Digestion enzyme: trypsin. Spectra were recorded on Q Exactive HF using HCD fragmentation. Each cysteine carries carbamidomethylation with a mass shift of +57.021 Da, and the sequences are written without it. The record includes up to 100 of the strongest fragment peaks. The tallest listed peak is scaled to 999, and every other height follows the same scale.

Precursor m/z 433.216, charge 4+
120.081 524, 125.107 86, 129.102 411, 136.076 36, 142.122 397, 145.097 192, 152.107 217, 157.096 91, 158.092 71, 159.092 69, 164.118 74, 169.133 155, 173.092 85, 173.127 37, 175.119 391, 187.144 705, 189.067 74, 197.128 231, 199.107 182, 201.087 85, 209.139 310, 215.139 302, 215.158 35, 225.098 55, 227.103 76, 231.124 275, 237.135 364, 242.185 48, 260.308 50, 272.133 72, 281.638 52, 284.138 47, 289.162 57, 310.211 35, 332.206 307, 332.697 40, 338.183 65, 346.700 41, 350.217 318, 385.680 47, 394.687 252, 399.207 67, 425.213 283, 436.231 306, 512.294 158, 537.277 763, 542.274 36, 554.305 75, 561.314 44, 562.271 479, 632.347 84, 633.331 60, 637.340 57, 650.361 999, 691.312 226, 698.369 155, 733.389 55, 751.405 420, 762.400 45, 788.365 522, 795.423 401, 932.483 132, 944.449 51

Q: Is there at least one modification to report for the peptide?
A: No, none.

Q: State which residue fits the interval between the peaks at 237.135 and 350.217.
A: Peak-to-peak difference 113.082; matches leucine or isoleucine (L/I), residue mass 113.084.

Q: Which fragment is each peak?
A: imm(F) at 120.081 | imm(Y) at 136.076 | y1-NH3 at 158.092 | y1 at 175.119 | a2 at 209.139 | b2 at 237.135 | y4++ at 281.638 | b3-H2O at 332.206 | y2 at 338.183 | b3 at 350.217 | y6-H2O++ at 385.680 | y6++ at 394.687 | y3 at 425.213 | b5 at 554.305 | y4 at 562.271 | b6-H2O at 637.340 | y5 at 691.312 | y6 at 788.365 | y8 at 944.449

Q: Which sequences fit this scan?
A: HVIFGTMGVPEHSYR - firm

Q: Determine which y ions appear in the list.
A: y1, y2, y3, y4, y5, y6 and y8.